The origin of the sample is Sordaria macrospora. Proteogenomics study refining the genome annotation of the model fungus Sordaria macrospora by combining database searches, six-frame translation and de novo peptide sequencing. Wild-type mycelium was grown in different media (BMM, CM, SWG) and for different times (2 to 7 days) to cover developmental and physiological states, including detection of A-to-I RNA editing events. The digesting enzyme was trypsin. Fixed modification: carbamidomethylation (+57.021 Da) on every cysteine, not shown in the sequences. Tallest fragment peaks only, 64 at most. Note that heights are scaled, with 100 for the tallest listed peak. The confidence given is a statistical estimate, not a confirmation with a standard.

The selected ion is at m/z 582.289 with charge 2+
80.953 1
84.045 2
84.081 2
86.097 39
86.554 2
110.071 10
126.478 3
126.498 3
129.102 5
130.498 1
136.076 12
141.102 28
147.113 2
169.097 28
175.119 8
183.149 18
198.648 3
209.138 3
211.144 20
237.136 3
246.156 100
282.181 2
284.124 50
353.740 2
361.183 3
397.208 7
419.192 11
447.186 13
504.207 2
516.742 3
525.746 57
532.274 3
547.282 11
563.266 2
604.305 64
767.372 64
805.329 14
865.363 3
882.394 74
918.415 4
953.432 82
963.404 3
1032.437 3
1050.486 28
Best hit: IPADYGSVDAR (confidence 99%)
Mods: none
Elemental formula: C50H78N14O18
Monoisotopic mass: 1162.5619 Da
Share of listed intensity explained: 90%
Bond coverage: 9 of 10
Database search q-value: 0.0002
Protein: NmrA-like domain-containing protein (SMACR_07672, A0A8S9A211)
Residues: 104-114
Protein's organism: Sordaria macrospora
Stretches of unproven order: S7-V8
Labelled peaks: 175.119 = y(1), 246.156 = y(2), 361.183 = y(3), 547.282 = y(5), 604.305 = y(6), 767.372 = y(7), 882.394 = y(8), 953.432 = y(9), 1050.486 = y(10), 525.746 = y(10) 2+, 211.144 = b(2), 282.181 = b(3), 397.208 = b(4), 918.415 = b(9), 865.363 = y(8)-NH3, 516.742 = y(10)-H2O 2+, 183.149 = a(2), 141.102 = internal-PA-CO, 169.097 = internal-PA, 284.124 = internal-PAD, 447.186 = internal-PADY, 504.207 = internal-PADYG, 86.097 = imm. L/I, 136.076 = imm. Y